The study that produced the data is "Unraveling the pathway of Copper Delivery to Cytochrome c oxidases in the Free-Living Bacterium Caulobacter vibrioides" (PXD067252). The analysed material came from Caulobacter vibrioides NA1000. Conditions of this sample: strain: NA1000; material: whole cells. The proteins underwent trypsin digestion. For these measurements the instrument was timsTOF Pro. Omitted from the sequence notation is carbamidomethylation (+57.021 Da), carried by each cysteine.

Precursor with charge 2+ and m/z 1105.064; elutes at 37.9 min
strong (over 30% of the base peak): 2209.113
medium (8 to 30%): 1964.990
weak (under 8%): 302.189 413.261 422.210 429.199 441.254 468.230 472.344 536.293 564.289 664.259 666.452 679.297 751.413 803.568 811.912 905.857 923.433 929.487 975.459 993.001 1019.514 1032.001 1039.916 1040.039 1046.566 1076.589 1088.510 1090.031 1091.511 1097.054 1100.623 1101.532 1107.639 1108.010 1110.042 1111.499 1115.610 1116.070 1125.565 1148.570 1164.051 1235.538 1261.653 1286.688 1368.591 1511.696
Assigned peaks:
413.26 → a4
441.25 → b4
472.34 → y4
923.43 → b8
975.46 → b18 2+
1032.00 → b19 2+
1100.62 → y10
1286.69 → y12
1964.99 → y18
2209.11 → prec
Peptide matches:
* MLPVFGYDDAPHGHAEVILK [0.90]
Modified residues: none | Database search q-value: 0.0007 | Taxon: Caulobacter vibrioides | Precursor neutral mass: 2208.113 Da